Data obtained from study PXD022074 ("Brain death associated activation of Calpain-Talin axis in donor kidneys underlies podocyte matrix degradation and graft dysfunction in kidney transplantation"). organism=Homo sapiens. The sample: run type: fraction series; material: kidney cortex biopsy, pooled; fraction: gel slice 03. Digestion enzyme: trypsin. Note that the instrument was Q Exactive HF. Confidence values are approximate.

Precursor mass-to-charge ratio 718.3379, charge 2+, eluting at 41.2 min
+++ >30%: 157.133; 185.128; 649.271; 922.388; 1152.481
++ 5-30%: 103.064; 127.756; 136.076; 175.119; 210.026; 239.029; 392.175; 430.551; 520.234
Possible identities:
  ALVTEC[+57.0215]LEQC[+57.0215]GR - 99%
Monoisotopic mass: 1434.6595 Da
Precursor error: +1.2 ppm
Share of listed intensity explained: 77%
Cleavages seen: 7 of 11
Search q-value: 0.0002
Protein's organism: Homo sapiens
Neutral mass: 1434.661 Da
Identified fragments: a(2) 157.133, y(1) 175.119, b(2) 185.128, y(3) 392.175, y(4) 520.234, y(5) 649.271, y(7) 922.388, y(9) 1152.481